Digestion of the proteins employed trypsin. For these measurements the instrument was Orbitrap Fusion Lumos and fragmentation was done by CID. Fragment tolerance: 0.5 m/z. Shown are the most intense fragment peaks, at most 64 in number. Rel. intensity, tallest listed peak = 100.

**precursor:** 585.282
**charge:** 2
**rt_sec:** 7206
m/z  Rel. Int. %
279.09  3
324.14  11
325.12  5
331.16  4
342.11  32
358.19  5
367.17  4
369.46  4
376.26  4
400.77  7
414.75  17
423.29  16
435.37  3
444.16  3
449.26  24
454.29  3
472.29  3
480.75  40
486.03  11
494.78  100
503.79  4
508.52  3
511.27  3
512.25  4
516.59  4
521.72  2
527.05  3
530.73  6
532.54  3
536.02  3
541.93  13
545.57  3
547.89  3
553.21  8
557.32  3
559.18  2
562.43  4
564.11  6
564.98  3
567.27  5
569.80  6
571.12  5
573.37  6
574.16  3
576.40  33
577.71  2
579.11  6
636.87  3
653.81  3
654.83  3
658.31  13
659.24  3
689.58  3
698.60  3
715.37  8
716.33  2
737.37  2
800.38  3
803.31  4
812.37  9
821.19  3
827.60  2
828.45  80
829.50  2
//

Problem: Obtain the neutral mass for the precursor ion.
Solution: 1168.549 Da, the result of (m/z minus 1.00728) times 2.

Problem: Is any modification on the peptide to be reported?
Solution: Affirmative: a TMT 6/10/11-plex tag on the N-terminus and carbamidomethylation on C7.

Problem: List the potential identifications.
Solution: {"[TMT6plex]-HSGFGLC[Carbamidomethyl]Y": "confident"}

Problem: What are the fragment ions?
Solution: 324.14 = y2-H2O; 342.11 = y2; 367.17 = b1; 414.75 = b6²⁺; 454.29 = b2; 494.78 = b7²⁺; 511.27 = b3; 512.25 = y4; 576.40 = p-H2O²⁺; 658.31 = b4; 715.37 = b5; 803.31 = y7; 828.45 = b6; 829.50 = b6 M+1

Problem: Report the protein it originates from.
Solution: Flavin-containing monooxygenase 1 (Fmo1, P36365), residues 417 to 424.

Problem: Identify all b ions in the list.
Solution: b1, b2, b3, b4, b5, b6 and b7.

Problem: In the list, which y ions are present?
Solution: y2, y4 and y7.

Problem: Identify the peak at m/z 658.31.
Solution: You are looking at b4 at m/z 658.31, which corresponds to the first 4 residues (HSGF), charge 1+.